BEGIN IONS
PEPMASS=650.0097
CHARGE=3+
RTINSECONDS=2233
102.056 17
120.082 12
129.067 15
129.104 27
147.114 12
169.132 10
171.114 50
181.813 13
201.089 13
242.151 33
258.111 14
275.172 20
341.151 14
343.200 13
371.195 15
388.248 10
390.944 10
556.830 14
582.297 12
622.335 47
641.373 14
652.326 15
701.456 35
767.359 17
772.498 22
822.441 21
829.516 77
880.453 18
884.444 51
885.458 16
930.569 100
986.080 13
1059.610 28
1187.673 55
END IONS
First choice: RLEELENLALDFDGVSK
How sure: 90%
Could also be: none
Modified residues: none; Monoisotopic mass: 1946.9949 Da; Mass error: +6.3 ppm; Intensity explained: 22%; Backbone bonds with an ion: 6 of 16; Source protein: Ribonuclease Y (rny, A0A4P6HP30); Protein positions: 443-459; Precursor neutral mass: 1947.007 Da
Peaks accounted for: 147.114 [y_1] | 652.326 [y_6] | 767.359 [y_7] | 880.453 [y_8] | 641.373 [b_5] | 884.444 [b_7] | 129.104 [y_1-H2O] | 102.056 [E immonium] | 120.082 [F immonium]
Apparently also in the isolation window: IGAETGASILLGAK (2+, m/z 650.88): 171.114 [b_2] | 242.151 [b_3] | 275.172 [y_3] | 371.195 [b_4] | 701.456 [y_7] | 772.498 [y_8] | 829.516 [y_9] | 930.569 [y_10] | 1059.610 [y_11] | 1187.673 [y_13]

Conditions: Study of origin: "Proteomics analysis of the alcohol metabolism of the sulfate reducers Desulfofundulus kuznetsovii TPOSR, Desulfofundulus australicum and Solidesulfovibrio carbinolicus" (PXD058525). Cleavage enzyme: trypsin. The peptide ions were fragmented by HCD; the mass spectrometer was Orbitrap Exploris 480.